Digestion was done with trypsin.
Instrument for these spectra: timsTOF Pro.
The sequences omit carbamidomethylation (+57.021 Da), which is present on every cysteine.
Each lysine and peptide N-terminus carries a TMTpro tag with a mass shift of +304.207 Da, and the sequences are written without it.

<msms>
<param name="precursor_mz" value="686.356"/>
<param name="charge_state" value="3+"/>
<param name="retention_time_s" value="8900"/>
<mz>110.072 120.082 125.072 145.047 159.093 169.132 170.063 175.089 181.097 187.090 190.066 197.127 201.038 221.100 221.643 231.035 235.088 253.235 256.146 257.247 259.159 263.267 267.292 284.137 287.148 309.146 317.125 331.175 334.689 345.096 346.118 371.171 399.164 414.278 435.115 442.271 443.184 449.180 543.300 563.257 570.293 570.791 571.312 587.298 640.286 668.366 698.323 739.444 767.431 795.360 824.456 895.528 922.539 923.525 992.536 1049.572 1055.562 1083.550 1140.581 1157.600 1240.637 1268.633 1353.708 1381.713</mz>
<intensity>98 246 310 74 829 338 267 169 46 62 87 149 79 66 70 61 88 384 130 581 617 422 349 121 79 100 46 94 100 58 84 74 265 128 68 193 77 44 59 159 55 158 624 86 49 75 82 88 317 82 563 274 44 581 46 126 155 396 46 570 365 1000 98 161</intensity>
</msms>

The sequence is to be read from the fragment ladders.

At charge 3+, a precursor m/z of 686.356 gives a neutral mass of 2056.046 Da.

Start at 1.007 (a proton) and follow the b series from the N-terminus:
b1 442.271: +441.264 = H with the terminal +304.21
b2 571.312: +129.041 = E
b3 668.366: +97.054 = P
b4 767.431: +99.065 = V
b5 824.456: +57.025 = G
b6 923.525: +99.069 = V
b7 1083.550: +160.025 = C(+57.02)
b8 1140.581: +57.031 = G
b9 1268.633: +128.052 = Q
b10 1381.713: +113.080 = L/I
Last b ion to MH+ minus water: 657.33 = a stretch of undetermined residues

From these steps alone: HEPVGVCGQL<gap 657.33>. L is written for L/I.

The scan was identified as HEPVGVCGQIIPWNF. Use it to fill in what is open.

657.33: IPWNF, 657.327 by calculation
Its calculated mass is 2056.053 Da, and the precursor gives 2056.046.

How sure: 99%
Annotation:
1268.633  b9+
159.093  Imm-W
571.312  b2+
923.525  b6+
824.456  b5+
1083.550  b7+
1240.637  a9+
169.132  internal-PV-CO
767.431  b4+
895.528  a6+
120.082  Imm-F
442.271  b1+
1381.713  b10+
563.257  y4+
570.791  b8++
1055.562  a7+
197.127  internal-PV
414.278  a1+
284.137  internal-PW
334.689  b3++
110.072  Imm-H
739.444  a4+
346.118  internal-CGQ
668.366  b3+
221.643  b1++
317.125  internal-GVC
1140.581  b8+
449.180  y3-NH3+